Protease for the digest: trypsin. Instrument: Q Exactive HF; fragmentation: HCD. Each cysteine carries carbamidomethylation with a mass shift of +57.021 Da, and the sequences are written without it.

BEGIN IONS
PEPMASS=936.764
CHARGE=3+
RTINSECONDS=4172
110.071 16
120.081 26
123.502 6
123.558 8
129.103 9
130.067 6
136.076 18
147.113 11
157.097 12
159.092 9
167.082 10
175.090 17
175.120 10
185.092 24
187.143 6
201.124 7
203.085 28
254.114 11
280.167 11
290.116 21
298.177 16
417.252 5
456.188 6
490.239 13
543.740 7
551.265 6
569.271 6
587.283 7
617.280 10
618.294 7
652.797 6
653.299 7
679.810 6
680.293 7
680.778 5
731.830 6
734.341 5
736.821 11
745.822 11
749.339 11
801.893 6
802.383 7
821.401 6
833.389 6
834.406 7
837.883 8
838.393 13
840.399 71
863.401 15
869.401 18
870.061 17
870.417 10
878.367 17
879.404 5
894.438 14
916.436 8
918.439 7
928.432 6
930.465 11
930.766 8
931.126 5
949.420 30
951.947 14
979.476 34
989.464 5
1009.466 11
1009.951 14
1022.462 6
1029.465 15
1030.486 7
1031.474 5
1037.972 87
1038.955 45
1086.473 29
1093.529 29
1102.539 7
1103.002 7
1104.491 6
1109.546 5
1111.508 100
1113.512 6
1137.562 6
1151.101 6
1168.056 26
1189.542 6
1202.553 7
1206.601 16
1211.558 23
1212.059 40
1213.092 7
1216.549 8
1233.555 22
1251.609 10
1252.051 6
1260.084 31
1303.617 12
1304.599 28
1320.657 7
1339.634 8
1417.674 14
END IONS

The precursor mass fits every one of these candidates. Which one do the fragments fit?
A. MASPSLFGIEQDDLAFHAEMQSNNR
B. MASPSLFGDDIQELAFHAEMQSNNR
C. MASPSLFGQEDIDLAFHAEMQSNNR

The peptide is MASPSLFGDDIQELAFHAEMQSNNR (B).

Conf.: 99%
Fragment ions:
1111.51: y19^2
1037.97: y18^2
840.40: y22^3
1212.06: y21^2 isotope
1260.08: y22^2
949.42: y8
1086.47: y9
1304.60: y11
203.09: b2
1168.06: y20^2
120.08: immonium F
185.09: internal SP
1211.56: y21^2
1233.56: y10
290.12: b3
869.40: y23^3
175.09: a2
878.37: y7
110.07: immonium H
298.18: internal PSL
1029.47: y18-NH3^2
951.95: y16^2
894.44: y15^2
1417.67: y12
490.24: y4
1303.62: y23^2
157.10: internal SP-CO
1009.47: y17^2
280.17: internal PSL-H2O
749.34: y6
617.28: y10^2
167.08: internal SP-H2O
175.12: y1
930.77: parent-H2O^3
837.88: y14^2
1103.00: y19-NH3^2
543.74: y9^2
618.29: y5
1202.55: y21-H2O^2
1030.49: b19^2
653.30: y11^2 isotope
201.12: internal SL
587.28: b6
569.27: b6-H2O
1252.05: b23-NH3^2
456.19: b5-H2O
652.80: y11^2
734.34: b7